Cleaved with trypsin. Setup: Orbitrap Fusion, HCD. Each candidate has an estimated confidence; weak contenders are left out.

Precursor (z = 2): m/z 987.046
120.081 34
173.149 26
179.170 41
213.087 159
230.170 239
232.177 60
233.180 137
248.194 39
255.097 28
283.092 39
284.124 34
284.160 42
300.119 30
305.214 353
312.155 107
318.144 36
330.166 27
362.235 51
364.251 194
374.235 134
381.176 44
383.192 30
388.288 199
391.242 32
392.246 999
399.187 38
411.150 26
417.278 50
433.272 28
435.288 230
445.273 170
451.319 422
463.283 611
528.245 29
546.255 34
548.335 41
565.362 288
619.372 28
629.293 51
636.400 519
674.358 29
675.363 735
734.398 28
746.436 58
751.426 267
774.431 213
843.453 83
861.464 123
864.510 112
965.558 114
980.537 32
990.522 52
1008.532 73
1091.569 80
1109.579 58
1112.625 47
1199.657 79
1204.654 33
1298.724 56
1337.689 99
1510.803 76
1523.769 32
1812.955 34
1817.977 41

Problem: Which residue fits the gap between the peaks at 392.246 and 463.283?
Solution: They sit 71.037 apart, and that matches alanine (A) (residue mass 71.037).

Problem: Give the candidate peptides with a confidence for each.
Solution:
#1 (+304.21)-SAPDVSFTIDANK(+304.21), probability 0.99

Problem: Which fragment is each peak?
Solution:
120.081  F immonium
213.087  int(PD)
284.124  int(APD)
305.214  whole tag
312.155  int(PDV)
330.166  int(TID)
364.251  a1
383.192  int(APDV)
392.246  b1
399.187  int(PDVS)
435.288  a2
445.273  b2-H2O
451.319  y1
463.283  b2
546.255  int(PDVSF)
548.335  y2-NH3
565.362  y2
619.372  y3-NH3
636.400  y3
675.363  b4
734.398  y4-NH3
746.436  a5
751.426  y4
774.431  b5
843.453  b6-H2O
861.464  b6
864.510  y5
965.558  y6
980.537  a7
990.522  b7-H2O
1008.532  b7
1091.569  b8-H2O
1109.579  b8
1112.625  y7
1199.657  y8
1204.654  b9-H2O
1298.724  y9
1337.689  b10
1510.803  y11

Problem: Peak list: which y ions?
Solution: y1, y2, y3, y4, y5, y6, y7, y8, y9 and y11.

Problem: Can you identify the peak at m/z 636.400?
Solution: m/z 636.400 is assigned as y3, that is, the last 3 residues (ANK), charge 1+.

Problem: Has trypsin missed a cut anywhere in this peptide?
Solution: There are none.